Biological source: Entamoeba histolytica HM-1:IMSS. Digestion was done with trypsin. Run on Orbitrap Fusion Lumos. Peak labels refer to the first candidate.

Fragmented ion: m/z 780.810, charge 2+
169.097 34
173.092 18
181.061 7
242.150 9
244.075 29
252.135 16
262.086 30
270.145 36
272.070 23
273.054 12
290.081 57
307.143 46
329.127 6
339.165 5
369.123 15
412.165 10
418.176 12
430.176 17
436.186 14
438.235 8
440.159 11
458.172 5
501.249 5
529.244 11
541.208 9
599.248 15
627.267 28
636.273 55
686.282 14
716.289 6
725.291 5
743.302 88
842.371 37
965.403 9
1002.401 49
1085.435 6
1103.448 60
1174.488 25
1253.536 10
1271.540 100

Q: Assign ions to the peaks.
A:
307.143 y2
436.186 y3
599.248 y4
686.282 y5
743.302 y6
842.371 y7
1002.401 y8
1103.448 y9
1174.488 y10
1271.540 y11
636.273 y11++
716.289 y12++
290.081 b2
458.172 b4
418.176 y3-H2O
725.291 y6-H2O
1085.435 y9-H2O
1253.536 y11-H2O
627.267 y11-H2O++
272.070 b2-H2O
369.123 b3-H2O
440.159 b4-H2O
541.208 b5-H2O
262.086 a2
430.176 a4
169.097 PA internal
173.092 AT internal
252.135 PAT-H2O internal
270.145 PAT internal
329.127 C[Carbamidomethyl]PA internal
529.244 PATC[Carbamidomethyl]V internal

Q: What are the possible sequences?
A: EC[Carbamidomethyl]PATC[Carbamidomethyl]VGSYEC[Carbamidomethyl]K [confident, 99%]